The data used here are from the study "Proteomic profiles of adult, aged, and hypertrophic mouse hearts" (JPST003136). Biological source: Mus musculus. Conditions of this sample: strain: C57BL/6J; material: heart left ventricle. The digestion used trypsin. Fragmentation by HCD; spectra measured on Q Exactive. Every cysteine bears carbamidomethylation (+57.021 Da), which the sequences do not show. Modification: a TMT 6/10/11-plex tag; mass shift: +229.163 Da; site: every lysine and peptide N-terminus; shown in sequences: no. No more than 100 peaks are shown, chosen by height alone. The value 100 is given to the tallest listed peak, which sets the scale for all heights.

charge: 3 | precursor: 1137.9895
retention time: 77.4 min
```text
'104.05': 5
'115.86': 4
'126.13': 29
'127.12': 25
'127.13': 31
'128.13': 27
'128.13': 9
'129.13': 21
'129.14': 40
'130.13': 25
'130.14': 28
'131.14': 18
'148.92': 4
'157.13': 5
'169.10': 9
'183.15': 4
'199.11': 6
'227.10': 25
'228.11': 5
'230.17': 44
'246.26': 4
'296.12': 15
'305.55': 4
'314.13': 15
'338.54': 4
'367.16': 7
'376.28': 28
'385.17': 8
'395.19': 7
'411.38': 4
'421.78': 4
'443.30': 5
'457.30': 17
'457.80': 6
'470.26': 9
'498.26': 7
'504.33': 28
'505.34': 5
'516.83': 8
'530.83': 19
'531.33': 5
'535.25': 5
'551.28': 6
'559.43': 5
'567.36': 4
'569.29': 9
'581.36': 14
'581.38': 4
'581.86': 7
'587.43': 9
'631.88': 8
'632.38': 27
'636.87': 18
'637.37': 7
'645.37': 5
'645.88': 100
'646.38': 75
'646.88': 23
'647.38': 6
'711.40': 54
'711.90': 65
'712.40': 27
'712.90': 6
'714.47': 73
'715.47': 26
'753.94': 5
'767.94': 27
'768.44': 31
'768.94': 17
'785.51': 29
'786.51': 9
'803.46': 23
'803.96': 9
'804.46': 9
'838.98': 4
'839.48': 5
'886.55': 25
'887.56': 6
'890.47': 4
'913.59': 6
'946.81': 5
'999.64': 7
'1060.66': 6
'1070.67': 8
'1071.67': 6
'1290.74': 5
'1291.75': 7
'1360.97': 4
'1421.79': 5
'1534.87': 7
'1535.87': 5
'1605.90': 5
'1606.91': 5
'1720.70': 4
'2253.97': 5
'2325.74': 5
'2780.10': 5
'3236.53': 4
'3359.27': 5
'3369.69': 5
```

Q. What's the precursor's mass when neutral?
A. In daltons, 3410.947, from (m/z − 1.00728) × 3.

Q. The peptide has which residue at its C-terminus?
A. That is lysine (K).

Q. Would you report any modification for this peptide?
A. No, nothing to report.

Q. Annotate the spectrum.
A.
376.28  y1+
504.33  y2+
714.47  y4+
785.51  y5+
886.55  y6+
999.64  y7+
1070.67  y8+
587.43  b1+
421.78  b4++
913.59  b5+
457.30  b5++
1060.66  b6+
530.83  b6++
581.36  b7++
1290.74  b8+
645.88  b8++
1421.79  b9+
711.40  b9++
1534.87  b10+
767.94  b10++
1605.90  b11+
803.46  b11++
838.98  b12++
636.87  b8-H2O++
559.43  a1+
169.10  internal AP
199.11  internal PT
227.10  internal PE
296.12  internal PES-H2O
314.13  internal PES
385.17  internal APES
395.19  internal PAPE
498.26  internal PESAL
569.29  internal PESALA
104.05  imm M
230.17  tag ion
126.13  tag reporter
127.12  tag reporter
127.13  tag reporter
128.13  tag reporter
128.13  tag reporter
129.13  tag reporter
129.14  tag reporter
130.13  tag reporter
130.14  tag reporter
131.14  tag reporter
228.11  internal PE 13C
457.80  b5++ 13C
505.34  y2+ 13C
531.33  b6++ 13C
581.86  b7++ 13C
637.37  b8-H2O++ 13C
646.38  b8++ 13C
646.88  b8++ 13C2
647.38  b8++ 13C3
711.90  b9++ 13C
712.40  b9++ 13C2
712.90  b9++ 13C3
715.47  y4+ 13C
768.44  b10++ 13C
768.94  b10++ 13C2
786.51  y5+ 13C
803.96  b11++ 13C
804.46  b11++ 13C2
839.48  b12++ 13C
887.56  y6+ 13C
1071.67  y8+ 13C
1291.75  b8+ 13C
1535.87  b10+ 13C
1606.91  b11+ 13C

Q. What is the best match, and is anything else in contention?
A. KGPTAFTEMLAAPAPESALAITAPIQK - very high

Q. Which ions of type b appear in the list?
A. b1, b4, b5, b6, b7, b8, b9, b10, b11 and b12.

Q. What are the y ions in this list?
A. y1, y2, y4, y5, y6, y7 and y8.